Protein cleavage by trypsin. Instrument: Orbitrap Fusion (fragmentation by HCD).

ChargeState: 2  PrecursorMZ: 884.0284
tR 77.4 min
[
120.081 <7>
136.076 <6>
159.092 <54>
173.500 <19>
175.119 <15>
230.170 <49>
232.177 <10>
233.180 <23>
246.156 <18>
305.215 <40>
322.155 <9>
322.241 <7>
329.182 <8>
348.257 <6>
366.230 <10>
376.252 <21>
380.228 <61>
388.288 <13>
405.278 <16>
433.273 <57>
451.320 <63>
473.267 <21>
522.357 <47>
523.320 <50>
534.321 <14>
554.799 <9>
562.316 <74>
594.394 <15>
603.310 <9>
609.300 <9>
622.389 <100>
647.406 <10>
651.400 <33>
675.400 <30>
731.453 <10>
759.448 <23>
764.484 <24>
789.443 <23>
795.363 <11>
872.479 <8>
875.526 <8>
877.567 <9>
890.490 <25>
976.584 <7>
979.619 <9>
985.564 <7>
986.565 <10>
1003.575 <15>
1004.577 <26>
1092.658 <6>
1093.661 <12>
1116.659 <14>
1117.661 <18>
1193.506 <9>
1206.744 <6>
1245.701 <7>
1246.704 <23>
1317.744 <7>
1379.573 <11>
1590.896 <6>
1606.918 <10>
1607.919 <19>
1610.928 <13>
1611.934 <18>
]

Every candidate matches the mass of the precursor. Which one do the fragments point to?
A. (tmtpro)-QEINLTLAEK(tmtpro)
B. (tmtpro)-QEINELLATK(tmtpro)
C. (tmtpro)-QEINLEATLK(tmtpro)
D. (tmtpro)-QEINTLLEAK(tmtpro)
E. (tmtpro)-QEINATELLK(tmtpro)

Best fit: D
Looking at matched b and y ions, we get 10 for A, 6 for B, 6 for C, 14 for D and 6 for E.

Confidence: 0.99
Peak assignments: 451.320 (y1 +K(tmtpro)); 522.357 (y2 +A); 651.400 (y3 +E); 764.484 (y4 +L); 877.567 (y5 +L); 1092.658 (y7 +NT); 433.273 (b1 +(tmtpro)-Q); 562.316 (b2 +E); 675.400 (b3 +I); 789.443 (b4 +N); 890.490 (b5 +T); 1003.575 (b6 +L); 1116.659 (b7 +L); 1245.701 (b8 +E); 872.479 (b5-H2O); 985.564 (b6-H2O); 405.278 (a1); 534.321 (a2); 647.406 (a3); 329.182 (internal-INT); 305.215 (whole tag); 1117.661 (b7 M+1)
Another precursor seems to contribute: (tmtpro)-AFVHWYVGEGM(ox)EEGEFSEAR (3+, m/z 884.08): 175.119 (y1); 246.156 (y2); 523.320 (b2); 609.300 (y5); 622.389 (b3); 759.448 (b4); 795.363 (y7)